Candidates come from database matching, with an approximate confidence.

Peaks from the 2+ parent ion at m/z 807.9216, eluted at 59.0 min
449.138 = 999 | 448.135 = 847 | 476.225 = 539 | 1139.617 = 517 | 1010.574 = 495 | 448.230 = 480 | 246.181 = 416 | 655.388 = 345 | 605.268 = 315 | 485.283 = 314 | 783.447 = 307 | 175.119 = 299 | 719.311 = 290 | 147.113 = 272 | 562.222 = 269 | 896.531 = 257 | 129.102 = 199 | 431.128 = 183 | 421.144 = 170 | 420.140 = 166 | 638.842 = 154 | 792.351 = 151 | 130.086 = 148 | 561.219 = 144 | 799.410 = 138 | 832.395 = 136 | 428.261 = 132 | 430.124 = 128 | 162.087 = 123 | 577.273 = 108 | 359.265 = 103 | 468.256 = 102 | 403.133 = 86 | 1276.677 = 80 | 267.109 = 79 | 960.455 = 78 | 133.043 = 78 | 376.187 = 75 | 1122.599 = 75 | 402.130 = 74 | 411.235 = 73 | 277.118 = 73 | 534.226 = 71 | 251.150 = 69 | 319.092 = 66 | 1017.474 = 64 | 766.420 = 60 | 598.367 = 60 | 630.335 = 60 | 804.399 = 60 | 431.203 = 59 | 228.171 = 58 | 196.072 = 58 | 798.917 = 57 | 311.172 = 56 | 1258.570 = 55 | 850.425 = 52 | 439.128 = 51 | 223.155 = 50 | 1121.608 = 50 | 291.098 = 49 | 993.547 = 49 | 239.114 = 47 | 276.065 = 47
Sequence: [-17.0265]-QNLHENLQGLGPGVR
ID confidence: 99%
Other candidates: none found
Precursor error: +0.8 ppm
Share of listed intensity explained: 53%
Backbone bonds with an ion: 10 of 14
Species: Homo sapiens
Observed mass: 1613.829 Da
Stretches of unproven order: Q1-L3, P12-V14
Interpreted peaks: 175.119 [y1], 428.261 [y4], 485.283 [y5], 598.367 [y6], 655.388 [y7], 783.447 [y8], 896.531 [y9], 1010.574 [y10], 1139.617 [y11], 1276.677 [y12], 638.842 [y12²⁺], 476.225 [b4], 605.268 [b5], 719.311 [b6], 832.395 [b7], 960.455 [b8], 1017.474 [b9], 411.235 [y4-NH3], 468.256 [y5-NH3], 766.420 [y8-NH3], 993.547 [y10-NH3], 1121.608 [y11-H2O], 1122.599 [y11-NH3], 311.172 [a3], 448.230 [a4], 577.273 [a5], 804.399 [a7], 798.917 [prec-H2O²⁺], 799.410 [prec-NH3²⁺], 223.155 [LH-CO internal], 239.114 [HE-CO internal], 251.150 [LH internal], 267.109 [HE internal]

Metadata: Species sampled: Homo sapiens. Conditions of this sample: clinical group: histologically normal; time: fetal; material: brain; extract: basic reversed-phase peptide fractionation; method: basic reversed-phase fractionation, LTQ Orbitrap Elite; fraction: 11. Protease for the digest: trypsin. The experiment used HCD for fragmentation.